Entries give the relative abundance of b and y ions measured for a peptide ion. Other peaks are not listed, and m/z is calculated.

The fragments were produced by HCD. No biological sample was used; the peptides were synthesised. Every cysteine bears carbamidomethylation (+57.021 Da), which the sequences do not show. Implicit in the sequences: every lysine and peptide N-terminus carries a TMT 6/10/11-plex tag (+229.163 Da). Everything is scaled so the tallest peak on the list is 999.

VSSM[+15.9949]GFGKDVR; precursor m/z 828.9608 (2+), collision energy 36
175.12 / 150 "y1"
274.19 / 999 "y2"
329.24 / 190 "b1"
389.21 / 10 "y3"
416.27 / 80 "b2"
503.30 / 50 "b3"
504.30 / 30 "y7^2"
650.34 / 10 "b4"
692.37 / 20 "b9^2"
803.49 / 30 "y5"
950.56 / 20 "y6"
1007.58 / 80 "y7"
1328.68 / 40 "y10"
1383.73 / 90 "b9"

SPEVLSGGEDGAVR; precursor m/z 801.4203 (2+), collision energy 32
175.12 / 320 "y1"
274.19 / 20 "y2"
317.20 / 799 "b1"
345.22 / 10 "y3"
402.25 / 999 "y4"
517.27 / 130 "y5"
543.30 / 260 "b3"
642.37 / 250 "b4"
703.34 / 30 "y7"
755.45 / 240 "b5"
760.36 / 110 "y8"
842.48 / 100 "b6"
847.39 / 220 "y9"
899.50 / 40 "b7"
956.53 / 40 "b8"
960.47 / 190 "y10"
1059.54 / 140 "y11"
1085.57 / 70 "b9"
1188.59 / 40 "y12"
1200.59 / 280 "b10"
1257.62 / 30 "b11"
1285.64 / 539 "y13"
1328.65 / 80 "b12"
1427.72 / 70 "b13"

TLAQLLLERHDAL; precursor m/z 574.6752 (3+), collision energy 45
132.10 / 60 "y1"
203.14 / 30 "y2"
331.22 / 310 "b1"
444.30 / 729 "b2"
455.22 / 80 "y4"
515.34 / 949 "b3"
611.33 / 90 "y5"
634.40 / 30 "b9^2"
643.40 / 999 "b4"
740.37 / 170 "y6"
756.48 / 190 "b5"
760.44 / 20 "b11^2"
853.45 / 320 "y7"
869.57 / 30 "b6"
966.54 / 150 "y8"
1079.62 / 40 "y9"

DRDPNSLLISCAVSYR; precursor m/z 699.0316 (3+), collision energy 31
175.12 / 333 "y1"
308.67 / 777 "b3^2"
457.73 / 333 "b6^2"
514.27 / 555 "b7^2"
524.28 / 111 "y4"
570.81 / 999 "b8^2"
595.32 / 222 "y5"
627.36 / 555 "b9^2"
670.87 / 222 "b10^2"
750.89 / 111 "b11^2"
755.35 / 222 "y6"
786.41 / 222 "b12^2"
835.94 / 222 "b13^2"
842.38 / 777 "y7"
879.46 / 111 "b14^2"
955.47 / 555 "y8"
1068.55 / 333 "y9"
1479.76 / 222 "y13"

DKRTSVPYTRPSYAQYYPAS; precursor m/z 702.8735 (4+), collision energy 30
106.05 / 50 "y1"
177.09 / 50 "y2"
274.14 / 839 "y3"
345.20 / 110 "b1"
429.78 / 30 "b3^2"
437.20 / 50 "y4"
523.82 / 20 "b5^2"
554.99 / 10 "b10^3"
573.36 / 30 "b6^2"
670.71 / 40 "b13^3"
694.39 / 210 "b14^3"
703.41 / 180 "b8^2"
737.08 / 999 "b15^3"
791.43 / 799 "b16^3"
831.99 / 10 "b10^2"
845.78 / 430 "b17^3"
1041.08 / 10 "b14^2"
1105.11 / 80 "b15^2"
1186.64 / 60 "b16^2"

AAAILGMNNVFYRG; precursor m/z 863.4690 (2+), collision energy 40
232.14 / 70 "y2"
301.21 / 639 "b1"
372.24 / 719 "b2"
395.20 / 80 "y3"
443.28 / 999 "b3"
542.27 / 100 "y4"
556.37 / 659 "b4"
641.34 / 60 "y5"
642.33 / 30 "y11^2"
669.45 / 310 "b5"
726.47 / 400 "b6"
755.38 / 120 "y6"
857.51 / 80 "b7"
869.43 / 50 "y7"
971.55 / 60 "b8"
1000.47 / 30 "y8"
1057.49 / 110 "y9"
1085.60 / 50 "b9"
1170.57 / 110 "y10"
1283.66 / 50 "y11"
1354.69 / 40 "y12"
1425.73 / 40 "y13"

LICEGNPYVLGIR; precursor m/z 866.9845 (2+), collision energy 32
175.12 / 430 "y1"
288.20 / 30 "y2"
343.25 / 999 "b1"
345.22 / 110 "y3"
456.34 / 529 "b2"
458.31 / 160 "y4"
557.38 / 70 "y5"
616.37 / 190 "b3"
720.44 / 30 "y6"
745.41 / 250 "b4"
802.43 / 140 "b5"
817.49 / 420 "y7"
916.48 / 769 "b6"
931.54 / 90 "y8"
988.56 / 400 "y9"
1013.53 / 30 "b7"
1117.60 / 240 "y10"
1176.59 / 220 "b8"
1275.66 / 250 "b9"
1277.63 / 729 "y11"
1388.74 / 160 "b10"
1390.71 / 809 "y12"
1445.77 / 100 "b11"
1558.85 / 140 "b12"

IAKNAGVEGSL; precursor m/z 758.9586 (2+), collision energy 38
132.10 / 70 "y1"
219.13 / 110 "y2"
276.16 / 20 "y3"
343.25 / 340 "b1"
405.20 / 20 "y4"
414.29 / 160 "b2"
478.82 / 290 "b5^2"
507.33 / 999 "b6^2"
556.86 / 480 "b7^2"
621.38 / 569 "b8^2"
649.90 / 290 "b9^2"
693.41 / 160 "b10^2"
885.59 / 60 "b4"
956.63 / 80 "b5"
1013.65 / 90 "b6"
1103.63 / 30 "y9"
1112.72 / 30 "b7"
1174.66 / 80 "y10"

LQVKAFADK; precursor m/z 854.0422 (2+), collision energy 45
343.25 / 659 "b1"
376.28 / 809 "y1"
464.32 / 40 "b4^2"
471.31 / 999 "b2"
491.30 / 110 "y2"
499.84 / 30 "b5^2"
562.34 / 100 "y3"
570.38 / 290 "b3"
573.38 / 30 "b6^2"
709.41 / 150 "y4"
780.45 / 170 "y5"
927.64 / 330 "b4"
998.68 / 150 "b5"
1137.70 / 70 "y6"
1145.74 / 80 "b6"
1236.77 / 30 "y7"
1331.81 / 80 "b8"

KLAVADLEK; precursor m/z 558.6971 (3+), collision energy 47
294.22 / 809 "b1^2"
350.76 / 829 "b2^2"
376.28 / 859 "y1"
386.28 / 999 "b3^2"
435.81 / 320 "b4^2"
471.33 / 140 "b5^2"
505.32 / 390 "y2"
528.84 / 999 "b6^2"
587.43 / 430 "b1"
618.40 / 450 "y3"
700.51 / 160 "b2"
733.43 / 150 "y4"
771.55 / 210 "b3"
804.47 / 210 "y5"
870.62 / 50 "b4"
903.53 / 120 "y6"
941.65 / 30 "b5"
974.57 / 70 "y7"
1056.68 / 190 "b6"
1087.66 / 50 "y8"